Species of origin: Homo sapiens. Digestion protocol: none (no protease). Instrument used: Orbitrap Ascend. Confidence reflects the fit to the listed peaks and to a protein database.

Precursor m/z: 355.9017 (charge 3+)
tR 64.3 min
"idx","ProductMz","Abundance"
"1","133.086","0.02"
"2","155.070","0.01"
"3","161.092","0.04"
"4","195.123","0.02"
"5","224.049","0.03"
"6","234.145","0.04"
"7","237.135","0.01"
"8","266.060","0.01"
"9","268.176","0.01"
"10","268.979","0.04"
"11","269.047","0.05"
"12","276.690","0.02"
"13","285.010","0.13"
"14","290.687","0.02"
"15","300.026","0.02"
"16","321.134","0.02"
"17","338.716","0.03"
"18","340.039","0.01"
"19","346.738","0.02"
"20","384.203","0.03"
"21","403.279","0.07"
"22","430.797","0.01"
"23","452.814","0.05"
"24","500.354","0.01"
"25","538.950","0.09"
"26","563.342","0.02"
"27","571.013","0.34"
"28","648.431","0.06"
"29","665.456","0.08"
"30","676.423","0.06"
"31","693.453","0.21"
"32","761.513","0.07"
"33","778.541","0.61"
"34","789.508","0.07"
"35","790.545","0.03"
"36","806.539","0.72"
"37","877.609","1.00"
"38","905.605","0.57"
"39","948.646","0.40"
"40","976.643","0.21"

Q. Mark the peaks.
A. {"y2+": 161.092, "b4++": 234.145, "b5++": 290.687, "b6-NH3++": 338.716, "b5-NH3+": 563.342, "a6+": 665.456, "b6-NH3+": 676.423, "b6+": 693.453, "a7+": 778.541, "b7-NH3+": 789.508, "b7+": 806.539, "a8+": 877.609, "b8+": 905.605, "a9+": 948.646, "b9+": 976.643}

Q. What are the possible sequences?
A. GPRRLLLVAA (0.99)

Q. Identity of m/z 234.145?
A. You are looking at b4++ at m/z 234.145, which corresponds to the first 4 residues (GPRR), charge 2+.

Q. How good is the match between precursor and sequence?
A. That is an error of +1.3 ppm, since the calculated m/z is 355.9012.

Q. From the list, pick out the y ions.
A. y2.